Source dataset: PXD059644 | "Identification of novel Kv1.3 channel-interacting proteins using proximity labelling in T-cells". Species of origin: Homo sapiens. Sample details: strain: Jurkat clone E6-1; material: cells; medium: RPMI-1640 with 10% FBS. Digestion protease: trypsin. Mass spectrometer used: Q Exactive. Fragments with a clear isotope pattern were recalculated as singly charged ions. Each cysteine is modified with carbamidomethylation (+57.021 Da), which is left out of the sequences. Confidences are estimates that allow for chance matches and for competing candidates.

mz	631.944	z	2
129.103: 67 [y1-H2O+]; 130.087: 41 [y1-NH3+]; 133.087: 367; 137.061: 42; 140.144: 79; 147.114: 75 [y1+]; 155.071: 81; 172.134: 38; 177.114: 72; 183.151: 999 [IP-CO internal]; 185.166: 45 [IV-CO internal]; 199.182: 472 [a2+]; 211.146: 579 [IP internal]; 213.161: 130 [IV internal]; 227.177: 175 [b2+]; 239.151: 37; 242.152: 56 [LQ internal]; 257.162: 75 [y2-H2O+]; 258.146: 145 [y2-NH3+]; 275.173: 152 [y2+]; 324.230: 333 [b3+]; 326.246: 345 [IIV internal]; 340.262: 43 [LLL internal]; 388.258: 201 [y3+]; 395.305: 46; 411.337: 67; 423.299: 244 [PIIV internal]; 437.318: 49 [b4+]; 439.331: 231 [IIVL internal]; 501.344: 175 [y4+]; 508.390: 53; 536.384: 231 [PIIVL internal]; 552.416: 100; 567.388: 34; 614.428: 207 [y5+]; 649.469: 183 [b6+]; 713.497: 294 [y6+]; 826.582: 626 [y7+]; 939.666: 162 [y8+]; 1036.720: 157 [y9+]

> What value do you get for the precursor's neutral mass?
Computed: 1261.873 Da. Method: (m/z − 1.00728) × 2.

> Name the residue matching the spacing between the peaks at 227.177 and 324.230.
Delta = 97.053; match: proline (P) (residue mass 97.053).

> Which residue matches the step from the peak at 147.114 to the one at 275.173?
The two peaks differ by 128.059; this matches glutamine (Q), residue mass 128.059.

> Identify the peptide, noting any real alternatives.
LIPIIVLLLQK
Est. probability: 0.99
Other candidates: nothing close